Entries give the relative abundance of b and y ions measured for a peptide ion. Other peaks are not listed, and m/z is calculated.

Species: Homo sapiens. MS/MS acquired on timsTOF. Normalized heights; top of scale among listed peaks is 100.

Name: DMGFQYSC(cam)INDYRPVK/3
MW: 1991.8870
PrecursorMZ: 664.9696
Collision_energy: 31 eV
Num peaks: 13
247.075 75 b2+
304.096 56 b3+
451.165 70 b4+
499.335 36 y4+
579.223 58 b5+
582.795 38 y9++
626.311 84 y10++
662.398 41 y5+
707.843 81 y11++
771.872 100 y12++
777.425 50 y6+
873.917 90 y14++
891.468 29 y7+

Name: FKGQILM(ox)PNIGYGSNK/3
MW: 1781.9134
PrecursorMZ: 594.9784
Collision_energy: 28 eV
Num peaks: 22
276.171 60 b2+
348.188 47 y3+
369.693 72 y7++
417.731 100 b7++
461.251 40 b4+
523.279 82 b9++
548.758 56 y10++
568.273 66 y5+
574.335 39 b5+
579.821 73 b10++
625.294 61 y6+
687.419 37 b6+
718.374 34 b13++
738.378 23 y7+
818.430 54 y15++
834.454 28 b7+
852.421 85 y8+
931.507 55 b8+
949.474 48 y9+
1045.550 29 b9+
1096.509 20 y10+
1158.634 35 b10+

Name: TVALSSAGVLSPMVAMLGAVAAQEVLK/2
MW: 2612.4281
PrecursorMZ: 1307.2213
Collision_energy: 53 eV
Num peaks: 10
687.367 61 b8+
758.441 89 y7+
786.436 75 b9+
899.520 100 b10+
928.546 90 y9+
985.568 92 y10+
986.552 69 b11+
1300.729 73 y13+
1627.891 60 y16+
1628.875 73 b17+

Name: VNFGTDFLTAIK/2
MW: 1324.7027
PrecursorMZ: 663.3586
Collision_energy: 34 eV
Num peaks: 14
331.234 75 y3+
361.187 43 b3+
418.208 75 b4+
432.282 30 y4+
519.256 51 b5+
545.366 54 y5+
692.434 69 y6+
807.461 62 y7+
908.509 100 y8+
965.530 96 y9+
995.483 54 b9+
1066.520 34 b10+
1112.599 59 y10+
1226.642 27 y11+

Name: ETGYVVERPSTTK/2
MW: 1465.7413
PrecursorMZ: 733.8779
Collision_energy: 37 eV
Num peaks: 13
231.098 25 b2+
451.182 43 b4+
533.293 58 y5+
550.251 100 b5+
689.394 33 y6+
778.362 54 b7+
818.437 41 y7+
917.505 45 y8+
934.463 19 b8+
1016.573 34 y9+
1118.548 25 b10+
1236.658 17 y11+
1337.706 30 y12+

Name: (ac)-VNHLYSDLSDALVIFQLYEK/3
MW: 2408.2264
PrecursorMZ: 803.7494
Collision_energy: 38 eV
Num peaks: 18
439.219 55 y3+
552.303 35 y4+
576.837 100 y9++
593.772 79 b10++
680.361 45 y5+
685.833 67 b12++
735.367 64 b13++
827.430 38 y6+
827.440 84 y14++
871.394 42 b7+
940.514 31 y7+
984.479 40 b8+
986.015 70 b17++
1039.582 26 y8+
1152.666 36 y9+
1186.537 58 b10+
1257.575 30 b11+
1370.659 33 b12+

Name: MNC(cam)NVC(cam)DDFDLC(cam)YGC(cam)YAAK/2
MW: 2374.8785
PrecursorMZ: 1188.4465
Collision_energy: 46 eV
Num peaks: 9
452.250 88 y4+
520.164 28 b4+
619.233 100 b5+
669.302 72 y6+
832.366 47 y7+
992.396 75 y8+
1009.317 91 b8+
1105.480 51 y9+
1220.507 63 y10+